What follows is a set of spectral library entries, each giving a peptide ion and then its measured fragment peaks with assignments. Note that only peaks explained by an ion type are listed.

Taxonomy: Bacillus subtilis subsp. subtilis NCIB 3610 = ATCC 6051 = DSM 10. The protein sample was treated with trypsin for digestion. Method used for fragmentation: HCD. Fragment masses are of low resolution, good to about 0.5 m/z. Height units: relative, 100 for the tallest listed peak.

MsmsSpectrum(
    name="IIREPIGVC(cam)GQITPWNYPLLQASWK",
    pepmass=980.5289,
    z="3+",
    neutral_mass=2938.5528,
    MZ=[227.10,333.15,383.27,420.20,484.21,491.26,492.24,512.19,602.23,612.25,722.33,723.31,732.30,751.80,779.35,780.32,802.37,878.44,942.39,1038.43,1105.44],
    relInt=[38,19,26,29,18,37,16,28,21,27,50,19,30,29,32,19,16,57,100,16,33],
    label=["b2","y2","b3","y3","a4","y4","y4 isotope","b4","y5-NH3","b11++","b6","b6 isotope","y6","y12++","b7","b7 isotope","y13++","b8","y8","b9","y9"]
)
Reliability: very high, 99%